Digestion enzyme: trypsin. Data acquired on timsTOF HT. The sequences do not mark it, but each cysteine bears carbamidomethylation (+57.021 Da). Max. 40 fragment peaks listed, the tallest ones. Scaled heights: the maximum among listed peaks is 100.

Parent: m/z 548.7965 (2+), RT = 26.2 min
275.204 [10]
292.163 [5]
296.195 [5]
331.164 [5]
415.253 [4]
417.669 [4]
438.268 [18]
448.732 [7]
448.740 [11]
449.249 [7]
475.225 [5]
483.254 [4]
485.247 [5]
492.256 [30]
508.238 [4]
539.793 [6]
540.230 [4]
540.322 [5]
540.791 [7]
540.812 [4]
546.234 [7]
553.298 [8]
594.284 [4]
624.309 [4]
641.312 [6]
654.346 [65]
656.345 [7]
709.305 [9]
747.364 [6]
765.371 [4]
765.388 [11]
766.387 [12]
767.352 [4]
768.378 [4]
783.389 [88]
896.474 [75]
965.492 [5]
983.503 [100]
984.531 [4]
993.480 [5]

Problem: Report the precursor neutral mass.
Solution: Neutral mass: 1095.578 Da; formula: (m/z − 1.00728) × 2.

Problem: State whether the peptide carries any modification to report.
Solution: None.

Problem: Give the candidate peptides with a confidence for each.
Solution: LSLETDYKK
Certainty: firm

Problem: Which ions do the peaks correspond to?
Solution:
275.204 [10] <?>
292.163 [5] <internal-YK>
296.195 [5] <b3-H2O>
331.164 [5] <?>
415.253 [4] <?>
417.669 [4] <?>
438.268 [18] <y3>
448.732 [7] <?>
448.740 [11] <y7²⁺>
449.249 [7] <?>
475.225 [5] <?>
483.254 [4] <y8-H2O²⁺>
485.247 [5] <?>
492.256 [30] <y8²⁺>
508.238 [4] <internal-TDYK>
539.793 [6] <precursor-H2O²⁺>
540.230 [4] <?>
540.322 [5] <?>
540.791 [7] <?>
540.812 [4] <?>
546.234 [7] <?>
553.298 [8] <y4>
594.284 [4] <?>
624.309 [4] <?>
641.312 [6] <b6-H2O>
654.346 [65] <y5>
656.345 [7] <?>
709.305 [9] <?>
747.364 [6] <?>
765.371 [4] <y6-H2O>
765.388 [11] <?>
766.387 [12] <?>
767.352 [4] <?>
768.378 [4] <?>
783.389 [88] <y6>
896.474 [75] <y7>
965.492 [5] <y8-H2O>
983.503 [100] <y8>
984.531 [4] <?>
993.480 [5] <?>